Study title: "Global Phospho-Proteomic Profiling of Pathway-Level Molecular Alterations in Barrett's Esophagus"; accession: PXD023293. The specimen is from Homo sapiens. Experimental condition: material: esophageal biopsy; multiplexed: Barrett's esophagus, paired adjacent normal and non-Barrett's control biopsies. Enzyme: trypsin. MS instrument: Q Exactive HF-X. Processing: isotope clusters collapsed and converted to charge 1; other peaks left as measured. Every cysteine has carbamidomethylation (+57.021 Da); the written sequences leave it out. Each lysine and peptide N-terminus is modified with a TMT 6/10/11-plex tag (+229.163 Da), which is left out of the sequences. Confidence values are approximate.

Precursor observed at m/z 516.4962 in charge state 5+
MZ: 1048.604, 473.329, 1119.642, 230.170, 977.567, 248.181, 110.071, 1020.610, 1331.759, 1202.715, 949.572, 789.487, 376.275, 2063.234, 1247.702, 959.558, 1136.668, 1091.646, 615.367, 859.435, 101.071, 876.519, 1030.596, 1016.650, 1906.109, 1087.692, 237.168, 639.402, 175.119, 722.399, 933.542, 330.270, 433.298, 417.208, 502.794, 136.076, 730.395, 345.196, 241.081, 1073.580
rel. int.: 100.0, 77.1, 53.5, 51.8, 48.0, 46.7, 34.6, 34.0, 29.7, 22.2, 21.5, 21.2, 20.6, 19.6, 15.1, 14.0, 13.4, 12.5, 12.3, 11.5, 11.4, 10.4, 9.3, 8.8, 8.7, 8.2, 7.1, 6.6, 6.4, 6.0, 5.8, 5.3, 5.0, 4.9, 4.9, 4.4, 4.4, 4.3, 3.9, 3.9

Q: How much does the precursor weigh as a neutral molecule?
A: Mass (neutral) 2577.445 Da, computed as (m/z − 1.00728) × 5.

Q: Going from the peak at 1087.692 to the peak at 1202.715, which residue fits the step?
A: Peak-to-peak difference 115.023; matches aspartate (D), residue mass 115.027.

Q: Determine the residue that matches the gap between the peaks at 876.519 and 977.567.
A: gap=101.048; residue=threonine (T); residue mass=101.048

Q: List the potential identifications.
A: KSN(deam)STAAQEDAKADPK, 98%

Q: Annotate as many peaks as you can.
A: y1 (376.28), y2 (473.33), y2(2+) (237.17), y5 (1016.65), y6 (1087.69), y7 (1202.72), y8 (1331.76), b3 (789.49), b4 (876.52), b5 (977.57), b6 (1048.60), b7 (1119.64), b8 (1247.70), b5-H2O (959.56), b6-H2O (1030.60), a5 (949.57), a6 (1020.61), a7 (1091.65), internal-DAKA (615.37), immonium Q (101.07), cleaved tag (230.17)

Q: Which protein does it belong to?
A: Zinc finger protein 185 (ZNF185, O15231), residues 387 to 402.

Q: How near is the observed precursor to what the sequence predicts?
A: The calculated m/z comes out at 516.4957, for an error of +1.0 ppm.

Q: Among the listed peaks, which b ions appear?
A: b3, b4, b5, b6, b7 and b8.

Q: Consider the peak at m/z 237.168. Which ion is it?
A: The peak at m/z 237.168 is assigned to y2(2+), which represents the last 2 residues (PK), charge 2+.